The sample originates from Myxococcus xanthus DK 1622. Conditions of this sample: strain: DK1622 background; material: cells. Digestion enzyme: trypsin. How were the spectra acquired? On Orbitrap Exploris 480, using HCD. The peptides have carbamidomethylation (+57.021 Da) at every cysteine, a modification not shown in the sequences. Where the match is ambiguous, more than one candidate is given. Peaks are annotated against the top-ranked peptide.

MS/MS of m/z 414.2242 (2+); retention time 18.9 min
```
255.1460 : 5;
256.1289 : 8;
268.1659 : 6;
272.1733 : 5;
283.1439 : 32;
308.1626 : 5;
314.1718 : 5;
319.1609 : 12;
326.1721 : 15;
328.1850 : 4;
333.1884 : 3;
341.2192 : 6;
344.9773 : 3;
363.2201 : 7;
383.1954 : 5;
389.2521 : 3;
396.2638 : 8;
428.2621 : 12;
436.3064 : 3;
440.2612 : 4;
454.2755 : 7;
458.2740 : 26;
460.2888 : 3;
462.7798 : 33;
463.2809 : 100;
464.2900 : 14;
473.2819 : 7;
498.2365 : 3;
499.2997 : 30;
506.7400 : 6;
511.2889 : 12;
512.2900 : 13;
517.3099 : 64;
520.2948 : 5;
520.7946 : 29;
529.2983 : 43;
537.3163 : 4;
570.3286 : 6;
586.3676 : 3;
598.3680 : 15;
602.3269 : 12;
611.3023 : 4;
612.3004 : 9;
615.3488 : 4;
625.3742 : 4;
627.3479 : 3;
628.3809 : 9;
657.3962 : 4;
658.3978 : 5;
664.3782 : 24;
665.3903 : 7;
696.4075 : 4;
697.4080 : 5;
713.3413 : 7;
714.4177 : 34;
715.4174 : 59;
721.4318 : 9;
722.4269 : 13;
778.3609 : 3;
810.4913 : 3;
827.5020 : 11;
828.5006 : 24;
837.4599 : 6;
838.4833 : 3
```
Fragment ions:
389.2521  y(3)
460.2888  y(4)
517.3099  y(5)
664.3782  y(6)
499.2997  y(5)-H2O
283.1439  a(2)
Assignment: YFGATLR
Reliability: 95%
Modifications: none
Formula: C39H58N10O10
Calculated monoisotopic mass: 826.4337 Da
Bond coverage: 4 of 6
From protein: Patatin-like phospholipase family protein (MXAN_4295, Q1D4F3)
Organism: Myxococcus xanthus
Stretches of unproven order: T5-R7